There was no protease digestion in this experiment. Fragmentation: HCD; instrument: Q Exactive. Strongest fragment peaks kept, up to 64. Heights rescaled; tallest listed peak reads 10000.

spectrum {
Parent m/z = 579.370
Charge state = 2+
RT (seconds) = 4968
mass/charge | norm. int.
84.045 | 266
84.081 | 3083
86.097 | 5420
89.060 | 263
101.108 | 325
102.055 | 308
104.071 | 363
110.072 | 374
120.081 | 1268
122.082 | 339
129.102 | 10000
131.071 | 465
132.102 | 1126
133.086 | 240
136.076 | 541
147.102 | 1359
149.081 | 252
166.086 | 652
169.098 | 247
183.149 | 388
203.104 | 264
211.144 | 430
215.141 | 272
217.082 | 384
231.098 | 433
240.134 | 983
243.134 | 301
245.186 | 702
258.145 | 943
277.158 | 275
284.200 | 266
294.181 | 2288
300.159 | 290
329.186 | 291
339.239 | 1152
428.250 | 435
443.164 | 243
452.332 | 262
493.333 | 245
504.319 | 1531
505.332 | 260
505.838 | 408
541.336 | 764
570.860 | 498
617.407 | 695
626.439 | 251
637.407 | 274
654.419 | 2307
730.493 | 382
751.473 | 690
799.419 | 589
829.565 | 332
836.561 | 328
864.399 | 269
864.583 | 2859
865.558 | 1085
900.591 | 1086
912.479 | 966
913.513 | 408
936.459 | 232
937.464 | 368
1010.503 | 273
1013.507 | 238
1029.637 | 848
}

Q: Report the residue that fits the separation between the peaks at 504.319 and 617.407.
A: The difference is 113.088, which corresponds to leucine or isoleucine (L/I), residue mass 113.084.

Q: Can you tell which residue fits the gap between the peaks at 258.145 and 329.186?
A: A gap of 71.041 fits alanine (A), residue mass 71.037.

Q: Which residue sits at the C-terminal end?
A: Phenylalanine (F)

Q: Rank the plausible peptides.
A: KEAVILPIKF
Probability: 99%
Runners-up: none close

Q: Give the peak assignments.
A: 166.086 (y1) | 294.181 (y2) | 504.319 (y4) | 617.407 (y5) | 730.493 (y6) | 829.565 (y7) | 900.591 (y8) | 1029.637 (y9) | 258.145 (b2) | 329.186 (b3) | 428.250 (b4) | 541.336 (b5) | 654.419 (b6) | 751.473 (b7) | 277.158 (y2-NH3) | 240.134 (b2-H2O) | 101.108 (a1) | 570.860 (p-NH3²⁺) | 339.239 (int. PIK) | 84.045 (Imm-E-H2O) | 84.081 (Imm-K-NH3) | 86.097 (Imm-L/I) | 102.055 (Imm-E) | 120.081 (Imm-F)

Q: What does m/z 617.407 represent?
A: The signal at m/z 617.407 is annotated y5: the last 5 residues (LPIKF), charge 1+.

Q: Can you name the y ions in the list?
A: y1, y2, y4, y5, y6, y7, y8 and y9.